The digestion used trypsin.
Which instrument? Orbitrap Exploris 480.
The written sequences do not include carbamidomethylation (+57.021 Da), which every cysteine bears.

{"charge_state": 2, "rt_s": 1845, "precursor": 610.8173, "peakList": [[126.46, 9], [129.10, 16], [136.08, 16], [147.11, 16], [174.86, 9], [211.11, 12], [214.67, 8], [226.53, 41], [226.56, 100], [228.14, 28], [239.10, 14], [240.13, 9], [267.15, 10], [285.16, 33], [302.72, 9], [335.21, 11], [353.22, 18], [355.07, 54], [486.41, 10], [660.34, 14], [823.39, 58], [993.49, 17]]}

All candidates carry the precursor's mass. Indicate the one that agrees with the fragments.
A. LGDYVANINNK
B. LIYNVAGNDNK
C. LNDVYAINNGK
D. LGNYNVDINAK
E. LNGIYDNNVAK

Best fit: E
Matches among the b and y ions: 1 for A, 1 for B, 3 for C, 2 for D and 6 for E.

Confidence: 99%
Ions assigned: y(1)-H2O at 129.10, Y immonium at 136.08, y(1) at 147.11, b(2)-NH3 at 211.11, b(2) at 228.14, b(3)-H2O at 267.15, b(3) at 285.16, y(6) at 660.34, y(7) at 823.39, y(9) at 993.49